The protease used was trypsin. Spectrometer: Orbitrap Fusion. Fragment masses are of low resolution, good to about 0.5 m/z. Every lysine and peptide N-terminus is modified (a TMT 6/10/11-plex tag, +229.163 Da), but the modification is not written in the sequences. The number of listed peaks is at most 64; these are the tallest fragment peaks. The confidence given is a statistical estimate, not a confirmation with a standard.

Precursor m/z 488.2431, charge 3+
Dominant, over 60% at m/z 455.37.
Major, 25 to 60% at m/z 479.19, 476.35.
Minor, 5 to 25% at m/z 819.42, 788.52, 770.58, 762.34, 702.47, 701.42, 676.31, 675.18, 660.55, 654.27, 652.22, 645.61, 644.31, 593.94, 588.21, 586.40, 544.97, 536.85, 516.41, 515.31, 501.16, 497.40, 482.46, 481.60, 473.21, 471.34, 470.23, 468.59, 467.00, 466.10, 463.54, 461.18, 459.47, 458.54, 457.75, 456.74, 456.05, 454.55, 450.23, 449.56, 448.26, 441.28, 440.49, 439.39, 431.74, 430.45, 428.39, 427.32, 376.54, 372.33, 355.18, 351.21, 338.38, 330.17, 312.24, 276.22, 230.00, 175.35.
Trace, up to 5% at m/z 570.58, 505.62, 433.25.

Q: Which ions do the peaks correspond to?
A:
  175.35 y_1+
  312.24 y_2+
  459.47 y_3+
  588.21 y_4+
  675.18 y_5+
  338.38 y_5++
  762.34 y_6+
  819.42 y_7+
  428.39 b_2+
  515.31 b_3+
  644.31 b_4+
  701.42 b_5+
  788.52 b_6+
  497.40 b_3-H2O+
  482.46 parent-H2O+++
  702.47 b_5+ 13C

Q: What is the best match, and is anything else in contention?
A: VVSEGSSEM(ox)HR
Confidence: secure, 99%

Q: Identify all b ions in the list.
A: b2, b3, b4, b5 and b6.

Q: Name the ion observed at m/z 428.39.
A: Identity of m/z 428.39: b_2+ - the first 2 residues (VV), charge 1+.

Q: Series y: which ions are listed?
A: y1, y2, y3, y4, y5, y6 and y7.